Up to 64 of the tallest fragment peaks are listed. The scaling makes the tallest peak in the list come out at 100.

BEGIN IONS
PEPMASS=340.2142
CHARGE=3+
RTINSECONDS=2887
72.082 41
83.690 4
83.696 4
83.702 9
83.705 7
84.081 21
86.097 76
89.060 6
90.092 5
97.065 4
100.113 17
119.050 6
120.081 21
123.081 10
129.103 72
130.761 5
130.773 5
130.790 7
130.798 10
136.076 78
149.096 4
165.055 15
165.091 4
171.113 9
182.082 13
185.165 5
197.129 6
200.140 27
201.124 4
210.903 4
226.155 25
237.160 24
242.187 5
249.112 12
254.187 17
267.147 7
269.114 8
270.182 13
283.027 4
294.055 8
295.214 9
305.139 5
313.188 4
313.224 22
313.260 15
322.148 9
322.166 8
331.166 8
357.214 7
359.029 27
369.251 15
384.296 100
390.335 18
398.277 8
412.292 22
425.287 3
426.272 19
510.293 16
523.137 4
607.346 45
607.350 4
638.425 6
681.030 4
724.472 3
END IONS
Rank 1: AKIVPKISY, 99%
Modifications: none; Molecular formula: C49H83N11O12; Precursor error: -1.5 ppm; Matched intensity: 50%; Backbone bonds with an ion: 6 of 8; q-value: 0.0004; Precursor neutral mass: 1017.621 Da; Order not shown by the fragments: A1-K2, K6-I7
Peak assignments:
- imm. V, 72.08
- imm. K-17, 84.08
- imm. L/I, 86.10
- imm. Y, 136.08
- y1, 182.08
- b2, 200.14
- y2, 269.11
- b3-18, 295.21
- b3, 313.22
- a4, 384.30
- b4, 412.29
- int PKIS, 426.27
- y4, 510.29
- y5, 607.35

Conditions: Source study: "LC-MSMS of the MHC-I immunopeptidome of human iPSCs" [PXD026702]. Derived from Homo sapiens. Sample details: strain: Fibro-iPSC; material: cells; treatment: interferon gamma; dose: 40 ng/mL; time: 72 hours; extract: MHC class I immunoprecipitation (W6/32). Enzyme field: none; sample not digested. MS/MS acquired on Q Exactive HF.